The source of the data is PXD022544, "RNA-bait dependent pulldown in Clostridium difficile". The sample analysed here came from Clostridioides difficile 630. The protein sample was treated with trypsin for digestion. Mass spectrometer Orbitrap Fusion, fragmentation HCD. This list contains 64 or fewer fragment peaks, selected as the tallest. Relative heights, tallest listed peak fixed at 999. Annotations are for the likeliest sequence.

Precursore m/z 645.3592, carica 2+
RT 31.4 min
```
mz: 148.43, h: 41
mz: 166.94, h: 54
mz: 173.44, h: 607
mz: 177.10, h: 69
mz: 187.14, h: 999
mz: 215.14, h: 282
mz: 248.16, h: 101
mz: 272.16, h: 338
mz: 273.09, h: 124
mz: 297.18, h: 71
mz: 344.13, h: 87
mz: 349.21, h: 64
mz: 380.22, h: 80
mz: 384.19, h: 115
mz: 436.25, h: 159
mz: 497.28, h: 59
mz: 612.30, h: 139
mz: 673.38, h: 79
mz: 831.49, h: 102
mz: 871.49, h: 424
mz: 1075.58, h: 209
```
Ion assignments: 673.38 y6, 871.49 y8 +PT, 436.25 y8(2+), 1075.58 y10 +GF, 215.14 b2 +TI, 272.16 b3 +G, 187.14 a2, 384.19 PTAN internal, 612.30 PTANID internal
Plausible peptides:
1. TIGFPTANIDLK [very likely]
Mods: none | Precursor mass error: +0.9 ppm | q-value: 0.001 | Organism: Clostridioides difficile | Precursor neutral mass: 1288.704 Da | Order taken from the database: T1-I2, P5-T6, A7-K12